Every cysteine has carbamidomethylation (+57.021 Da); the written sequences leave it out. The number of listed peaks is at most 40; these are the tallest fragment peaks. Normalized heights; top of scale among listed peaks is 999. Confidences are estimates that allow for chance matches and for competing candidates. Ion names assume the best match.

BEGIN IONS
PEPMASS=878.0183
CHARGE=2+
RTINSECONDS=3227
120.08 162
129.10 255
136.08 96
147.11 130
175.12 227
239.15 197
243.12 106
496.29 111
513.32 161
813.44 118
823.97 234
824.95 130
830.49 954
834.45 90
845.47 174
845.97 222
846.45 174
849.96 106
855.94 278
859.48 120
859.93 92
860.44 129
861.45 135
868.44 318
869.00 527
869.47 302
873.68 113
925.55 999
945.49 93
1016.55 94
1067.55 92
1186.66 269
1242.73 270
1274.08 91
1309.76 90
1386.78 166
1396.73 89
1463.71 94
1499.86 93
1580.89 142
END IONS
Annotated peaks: [(120.08, "F immonium"), (175.12, "y1"), (239.15, "b2-NH3"), (496.29, "y5-NH3"), (513.32, "y5"), (830.49, "y8"), (869.00, "p-H2O^2"), (925.55, "b9"), (1016.55, "y10"), (1186.66, "y12"), (1242.73, "b12"), (1386.78, "y14"), (1499.86, "y15")]
Interpretation: VRLSIGLADFGLPGIAR, 0.90
PTMs: none
Formula: C80H135N23O21
Calculated monoisotopic mass: 1754.0203 Da
Error: +1.0 ppm
Share of listed intensity explained: 51%
Backbone bonds with an ion: 7 of 16
Neutral mass: 1754.022 Da

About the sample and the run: Sample conditions: run type: standard. Precursor fragmentation: HCD. Source: synthetic peptides.